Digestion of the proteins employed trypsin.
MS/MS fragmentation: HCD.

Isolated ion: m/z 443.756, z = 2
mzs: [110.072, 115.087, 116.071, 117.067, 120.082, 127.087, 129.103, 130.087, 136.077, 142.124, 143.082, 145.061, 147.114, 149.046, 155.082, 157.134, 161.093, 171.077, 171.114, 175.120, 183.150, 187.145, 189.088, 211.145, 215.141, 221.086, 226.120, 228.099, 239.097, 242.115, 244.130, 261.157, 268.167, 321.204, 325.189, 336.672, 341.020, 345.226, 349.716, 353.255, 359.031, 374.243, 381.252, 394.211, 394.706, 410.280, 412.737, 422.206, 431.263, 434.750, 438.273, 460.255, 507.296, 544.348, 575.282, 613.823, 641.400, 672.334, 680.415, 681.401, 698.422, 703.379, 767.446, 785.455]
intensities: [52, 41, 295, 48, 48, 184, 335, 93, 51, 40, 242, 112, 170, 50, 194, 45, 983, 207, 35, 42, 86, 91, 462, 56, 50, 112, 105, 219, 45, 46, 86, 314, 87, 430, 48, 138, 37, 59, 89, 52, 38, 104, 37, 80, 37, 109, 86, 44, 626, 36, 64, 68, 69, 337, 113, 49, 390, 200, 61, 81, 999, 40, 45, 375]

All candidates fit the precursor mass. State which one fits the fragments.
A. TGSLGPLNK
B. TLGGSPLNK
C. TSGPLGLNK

Option C, TSGPLGLNK. In terms of matched b and y ions, the counts are 6 for A, 5 for B and 11 for C.

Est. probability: 0.99
What each peak is:
  147.114 y1
  261.157 y2
  374.243 y3
  431.263 y4
  544.348 y5
  641.400 y6
  321.204 y6++
  698.422 y7
  349.716 y7++
  785.455 y8
  189.088 b2
  129.103 y1-H2O
  130.087 y1-NH3
  244.130 y2-NH3
  681.401 y7-NH3
  767.446 y8-H2O
  171.077 b2-H2O
  228.099 b3-H2O
  161.093 a2
  434.750 p-H2O++
  117.067 internal-SG-CO
  127.087 internal-GP-CO
  145.061 internal-SG
  155.082 internal-GP
  171.114 internal-LG
  183.150 internal-PL-CO
  211.145 internal-PL
  242.115 internal-SGP
  268.167 internal-GPL
  325.189 internal-GPLG
  381.252 internal-PLGL
Likely co-fragmented peptide: LTPDDIGR (2+), giving y1 175.120, b2 215.141, y3 345.226, y4 460.255, y5 575.282, y6 672.334